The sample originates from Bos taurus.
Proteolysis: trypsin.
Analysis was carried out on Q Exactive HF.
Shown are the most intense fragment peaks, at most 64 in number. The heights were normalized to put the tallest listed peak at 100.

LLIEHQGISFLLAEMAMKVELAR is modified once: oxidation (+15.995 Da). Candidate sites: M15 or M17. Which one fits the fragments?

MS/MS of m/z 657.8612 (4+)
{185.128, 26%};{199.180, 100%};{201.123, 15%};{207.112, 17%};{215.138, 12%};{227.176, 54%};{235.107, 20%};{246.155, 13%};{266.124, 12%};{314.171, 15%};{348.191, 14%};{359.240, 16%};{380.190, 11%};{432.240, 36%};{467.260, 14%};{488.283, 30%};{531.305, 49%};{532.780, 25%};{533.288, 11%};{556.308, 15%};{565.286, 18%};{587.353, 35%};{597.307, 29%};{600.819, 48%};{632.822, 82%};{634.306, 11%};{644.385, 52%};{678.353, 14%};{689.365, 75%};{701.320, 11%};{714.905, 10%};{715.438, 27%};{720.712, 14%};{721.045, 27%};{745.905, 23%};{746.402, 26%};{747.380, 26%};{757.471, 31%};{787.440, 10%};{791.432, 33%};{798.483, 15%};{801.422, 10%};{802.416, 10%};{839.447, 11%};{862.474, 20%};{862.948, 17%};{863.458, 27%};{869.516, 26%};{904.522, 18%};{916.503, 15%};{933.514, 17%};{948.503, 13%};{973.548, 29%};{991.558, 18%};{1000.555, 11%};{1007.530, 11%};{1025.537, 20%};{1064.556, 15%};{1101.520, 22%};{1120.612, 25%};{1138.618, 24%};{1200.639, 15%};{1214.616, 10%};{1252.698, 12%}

It is M17, and not M15, that fits y8^2 at 467.260, y7 at 862.474 and y8 at 933.514. The position is M17, as in LLIEHQGISFLLAEMAM[Oxidation]KVELAR.

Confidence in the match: 99%
Matched peaks: internal-LA at 185.128, a2 at 199.180, internal-IS at 201.123, internal-SF-28 at 207.112, b2 at 227.176, internal-SF at 235.107, y2 at 246.155, internal-HQ at 266.124, internal-LAE at 314.171, internal-ISF at 348.191, y3 at 359.240, internal-IEH at 380.190, y8^2 at 467.260, y4 at 488.283, y9^2 at 532.780, y5 at 587.353, y10^2 at 597.307, y11-64^2 at 600.819, y11^2 at 632.822, y12^2 at 689.365, y6 at 715.438, y19^3 at 720.712, y19^3 M+1 at 721.045, y13^2 at 745.905, y13^2 M+1 at 746.402, b7 at 791.432, y7-64 at 798.483, y21^3 at 801.422, b15-18^2 at 839.447, y7 at 862.474, y15^2 at 862.948, y8-64 at 869.516, b8 at 904.522, y8-17 at 916.503, y8 at 933.514, b17-18^2 at 948.503, b9-18 at 973.548, b9 at 991.558, y9-64 at 1000.555, y9 at 1064.556, b10-18 at 1120.612, b10 at 1138.618, y11-64 at 1200.639